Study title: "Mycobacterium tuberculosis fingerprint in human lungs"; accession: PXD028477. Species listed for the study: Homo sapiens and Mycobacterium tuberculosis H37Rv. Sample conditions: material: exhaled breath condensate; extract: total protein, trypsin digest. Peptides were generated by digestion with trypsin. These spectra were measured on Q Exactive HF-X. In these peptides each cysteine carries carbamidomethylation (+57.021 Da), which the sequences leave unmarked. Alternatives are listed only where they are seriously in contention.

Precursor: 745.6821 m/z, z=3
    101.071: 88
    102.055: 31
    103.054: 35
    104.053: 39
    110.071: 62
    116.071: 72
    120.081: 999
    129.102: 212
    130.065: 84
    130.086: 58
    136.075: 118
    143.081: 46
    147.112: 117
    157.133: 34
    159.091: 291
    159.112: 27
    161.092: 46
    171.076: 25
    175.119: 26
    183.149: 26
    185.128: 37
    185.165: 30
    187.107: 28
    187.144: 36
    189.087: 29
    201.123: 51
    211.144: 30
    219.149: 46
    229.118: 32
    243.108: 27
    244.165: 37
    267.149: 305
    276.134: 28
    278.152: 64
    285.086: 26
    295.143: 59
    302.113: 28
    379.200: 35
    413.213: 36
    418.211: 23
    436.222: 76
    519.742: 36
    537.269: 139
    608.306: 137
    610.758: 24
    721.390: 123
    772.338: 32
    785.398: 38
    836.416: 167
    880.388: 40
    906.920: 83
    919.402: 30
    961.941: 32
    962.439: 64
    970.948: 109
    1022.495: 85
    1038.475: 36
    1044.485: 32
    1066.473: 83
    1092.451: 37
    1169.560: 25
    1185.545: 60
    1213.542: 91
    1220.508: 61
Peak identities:
  101.071 imm(Q)
  102.055 imm(E)
  104.053 imm(M)
  120.081 imm(F)
  129.102 y1-H2O
  130.086 y1-NH3
  147.112 y1
  157.133 int. LA-CO
  159.091 imm(W)
  185.128 int. LA
  201.123 int. DL-CO
  229.118 int. DL
  267.149 a2
  276.134 int. FQ
  278.152 y2
  295.143 b2
  302.113 int. WD
  379.200 y3
  418.211 y4-H2O
  436.222 y4
  537.269 y5
  608.306 y6
  721.390 y7
  836.416 y8
  880.388 b7
  906.920 y15++
  961.941 y16-H2O++
  962.439 y16-NH3++
  970.948 y16++
  1022.495 y9
  1038.475 a8
  1044.485 y17++
  1066.473 b8
  1169.560 y10
  1185.545 a9
  1213.542 b9
Putative peptide: FFQGDREWFWDLATGTMK
Confidence in the match: 0.99
Mods: none
Backbone bonds with an ion: 14 of 17
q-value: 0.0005
Source protein: Hemopexin (HPX, P02790)
Precursor neutral mass: 2234.024 Da